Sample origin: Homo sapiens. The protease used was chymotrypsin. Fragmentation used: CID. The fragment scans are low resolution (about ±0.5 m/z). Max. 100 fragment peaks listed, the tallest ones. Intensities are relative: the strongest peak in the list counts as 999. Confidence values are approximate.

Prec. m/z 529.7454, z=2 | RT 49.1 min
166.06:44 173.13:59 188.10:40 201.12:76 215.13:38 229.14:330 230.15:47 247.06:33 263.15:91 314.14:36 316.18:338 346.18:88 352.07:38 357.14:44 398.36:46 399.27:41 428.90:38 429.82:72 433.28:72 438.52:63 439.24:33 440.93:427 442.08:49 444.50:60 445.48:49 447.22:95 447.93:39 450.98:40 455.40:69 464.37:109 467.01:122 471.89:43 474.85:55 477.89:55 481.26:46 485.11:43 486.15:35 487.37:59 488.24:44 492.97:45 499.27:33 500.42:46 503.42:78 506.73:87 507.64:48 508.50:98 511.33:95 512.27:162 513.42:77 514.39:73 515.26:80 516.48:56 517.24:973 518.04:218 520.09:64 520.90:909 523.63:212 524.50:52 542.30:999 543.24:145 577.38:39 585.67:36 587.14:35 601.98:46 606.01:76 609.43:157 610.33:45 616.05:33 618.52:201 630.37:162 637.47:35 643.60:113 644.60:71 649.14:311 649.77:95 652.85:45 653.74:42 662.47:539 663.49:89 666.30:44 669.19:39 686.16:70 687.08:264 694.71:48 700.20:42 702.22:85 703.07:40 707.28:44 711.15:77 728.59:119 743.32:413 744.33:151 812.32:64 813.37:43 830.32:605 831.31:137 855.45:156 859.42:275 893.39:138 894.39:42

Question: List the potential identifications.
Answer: LDQC[Carbamidomethyl]PESPL (almost certain, 99%)

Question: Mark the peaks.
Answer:
* 316.18 = y(3)
* 542.30 = y(5)
* 702.22 = y(6)
* 357.14 = b(3)
* 517.24 = b(4)
* 743.32 = b(6)
* 499.27 = b(4)-H2O
* 201.12 = a(2)
* 229.14 = y(2) or b(2)
* 830.32 = y(7) or b(7)
* 520.90 = precursor-H2O^2
* 518.04 = b(4) 13C
* 543.24 = y(5) 13C
* 703.07 = y(6) 13C
* 744.33 = b(6) 13C